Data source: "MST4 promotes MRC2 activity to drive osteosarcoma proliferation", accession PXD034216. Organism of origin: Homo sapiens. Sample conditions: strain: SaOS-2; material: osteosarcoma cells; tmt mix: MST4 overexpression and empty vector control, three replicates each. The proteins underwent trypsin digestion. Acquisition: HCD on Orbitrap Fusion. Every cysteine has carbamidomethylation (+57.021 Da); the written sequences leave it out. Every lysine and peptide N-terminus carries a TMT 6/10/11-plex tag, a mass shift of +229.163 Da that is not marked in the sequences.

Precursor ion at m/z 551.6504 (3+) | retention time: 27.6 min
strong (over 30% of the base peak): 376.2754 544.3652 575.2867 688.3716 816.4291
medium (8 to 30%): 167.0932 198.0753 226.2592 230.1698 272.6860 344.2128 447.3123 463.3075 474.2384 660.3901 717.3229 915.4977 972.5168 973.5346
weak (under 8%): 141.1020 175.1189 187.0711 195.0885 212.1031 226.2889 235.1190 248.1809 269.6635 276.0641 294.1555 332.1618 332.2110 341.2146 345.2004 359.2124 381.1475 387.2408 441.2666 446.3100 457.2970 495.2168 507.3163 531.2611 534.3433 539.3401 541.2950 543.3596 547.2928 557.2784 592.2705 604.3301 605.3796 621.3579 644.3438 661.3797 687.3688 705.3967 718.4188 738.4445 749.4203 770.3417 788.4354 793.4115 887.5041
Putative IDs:
#1 EDTIQVGHPAK - 99%
Theoretical neutral mass: 1651.9299 Da; Intensity explained: 68%; Bond coverage: 10 of 10; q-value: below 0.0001; From protein: EF-hand calcium-binding domain-containing protein 4B (CRACR2A, Q9BSW2); Taxon: Homo sapiens; Order not shown by the fragments: none
Ion assignments:
544.37  y3
816.43  b5
376.28  y1
575.29  b3
688.37  b4
230.17  whole tag
972.52  b7
447.31  y2
167.09  internal-GH-CO
474.24  b2
915.50  b6
272.69  y3++
788.44  a5
195.09  internal-GH
738.44  y5
557.28  b3-H2O
547.29  a3
341.21  y4++
887.50  a6
359.21  b1
294.16  internal-VGH
235.12  internal-HP